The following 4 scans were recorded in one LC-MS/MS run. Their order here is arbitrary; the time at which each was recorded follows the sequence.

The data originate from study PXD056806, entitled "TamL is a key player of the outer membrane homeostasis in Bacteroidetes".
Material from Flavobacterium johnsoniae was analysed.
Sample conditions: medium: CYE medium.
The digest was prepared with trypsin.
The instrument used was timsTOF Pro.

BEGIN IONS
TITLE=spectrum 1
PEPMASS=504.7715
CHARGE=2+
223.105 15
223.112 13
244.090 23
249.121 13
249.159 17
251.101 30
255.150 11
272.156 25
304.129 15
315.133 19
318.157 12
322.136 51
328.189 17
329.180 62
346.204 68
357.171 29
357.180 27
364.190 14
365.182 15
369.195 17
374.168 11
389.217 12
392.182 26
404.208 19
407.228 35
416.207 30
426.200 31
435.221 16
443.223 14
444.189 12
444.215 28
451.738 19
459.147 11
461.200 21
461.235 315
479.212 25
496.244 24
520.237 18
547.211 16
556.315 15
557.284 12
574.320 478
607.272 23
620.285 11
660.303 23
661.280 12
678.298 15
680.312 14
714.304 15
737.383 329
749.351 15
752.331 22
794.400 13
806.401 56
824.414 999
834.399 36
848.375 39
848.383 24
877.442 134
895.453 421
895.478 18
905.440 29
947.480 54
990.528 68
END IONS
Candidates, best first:
1) LASYIDQAK (very strong, 99%)
Peak assignments: {"346.204": "y3", "461.235": "y4", "574.320": "y5", "737.383": "y6", "369.195": "y6²⁺", "824.414": "y7", "895.453": "y8", "435.221": "b4", "329.180": "y3-NH3", "443.223": "y4-H2O", "556.315": "y5-H2O", "806.401": "y7-H2O", "877.442": "y8-H2O", "407.228": "a4", "244.090": "int DQ", "251.101": "int SY", "392.182": "int YID", "479.212": "int SYID", "520.237": "int YIDQ"}
Retention time: 25.5 min

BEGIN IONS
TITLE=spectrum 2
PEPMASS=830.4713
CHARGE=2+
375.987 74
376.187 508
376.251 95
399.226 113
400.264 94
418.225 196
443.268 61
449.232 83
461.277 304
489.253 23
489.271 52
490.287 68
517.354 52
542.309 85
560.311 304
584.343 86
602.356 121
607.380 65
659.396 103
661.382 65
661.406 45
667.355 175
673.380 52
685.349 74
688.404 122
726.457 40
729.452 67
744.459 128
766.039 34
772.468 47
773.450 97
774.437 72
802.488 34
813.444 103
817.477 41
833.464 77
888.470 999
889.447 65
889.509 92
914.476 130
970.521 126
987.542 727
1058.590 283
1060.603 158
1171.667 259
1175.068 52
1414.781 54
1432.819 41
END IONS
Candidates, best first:
1) IDFILAVGGGSVIDGVK (very strong, 99%)
Peak assignments: {"418.225": "y4", "774.437": "y8", "888.470": "y10", "987.542": "y11", "1058.590": "y12", "1171.667": "y13", "376.187": "b3", "489.271": "b4", "602.356": "b5", "673.380": "b6", "772.468": "b7", "1414.781": "b15", "813.444": "y9-H2O", "970.521": "y11-NH3", "584.343": "b5-H2O", "461.277": "a4"}
Retention time: 78.9 min

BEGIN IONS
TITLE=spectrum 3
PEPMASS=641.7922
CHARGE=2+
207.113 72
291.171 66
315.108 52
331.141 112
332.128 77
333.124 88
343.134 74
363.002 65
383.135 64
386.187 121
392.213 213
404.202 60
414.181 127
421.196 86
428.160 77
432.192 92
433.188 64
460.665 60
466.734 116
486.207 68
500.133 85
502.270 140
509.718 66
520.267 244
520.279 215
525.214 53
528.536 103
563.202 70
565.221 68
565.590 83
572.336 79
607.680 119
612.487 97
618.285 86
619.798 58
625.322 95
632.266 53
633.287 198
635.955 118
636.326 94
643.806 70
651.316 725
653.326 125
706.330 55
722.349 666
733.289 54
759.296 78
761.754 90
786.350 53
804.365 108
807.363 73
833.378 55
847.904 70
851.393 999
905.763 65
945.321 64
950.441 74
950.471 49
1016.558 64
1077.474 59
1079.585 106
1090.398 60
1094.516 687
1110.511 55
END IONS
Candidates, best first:
1) GMGSVEAMQTGSK (very strong, 99%)
Peak assignments: {"291.171": "y3", "392.213": "y4", "520.267": "y5", "651.316": "y6", "722.349": "y7", "851.393": "y8", "950.471": "y9", "1094.516": "y11", "333.124": "b4", "432.192": "b5", "632.266": "b7", "502.270": "y5-H2O", "833.378": "y8-H2O", "466.734": "y9-H2O²⁺", "1077.474": "y11-NH3", "315.108": "b4-H2O", "414.181": "b5-H2O", "633.287": "precursor-NH3²⁺", "331.141": "int AMQ", "332.128": "int EAM"}
Retention time: 23.8 min

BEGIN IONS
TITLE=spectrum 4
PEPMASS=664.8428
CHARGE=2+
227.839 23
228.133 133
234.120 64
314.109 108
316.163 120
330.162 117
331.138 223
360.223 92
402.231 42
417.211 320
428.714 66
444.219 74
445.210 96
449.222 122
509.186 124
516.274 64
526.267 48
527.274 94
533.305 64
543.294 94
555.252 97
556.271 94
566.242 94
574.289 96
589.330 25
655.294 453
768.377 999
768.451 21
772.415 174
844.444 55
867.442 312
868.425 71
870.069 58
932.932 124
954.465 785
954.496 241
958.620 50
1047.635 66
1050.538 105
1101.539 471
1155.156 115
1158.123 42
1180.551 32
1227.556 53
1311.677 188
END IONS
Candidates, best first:
1) LNFSVITDYEK (very strong, 99%)
Peak assignments: {"655.294": "y5", "768.377": "y6", "867.442": "y7", "954.465": "y8", "1101.539": "y9", "228.133": "b2", "444.219": "b4-H2O", "445.210": "b4-NH3", "543.294": "b5-H2O", "330.162": "int ITD", "509.186": "int TDYE"}
Retention time: 68.8 min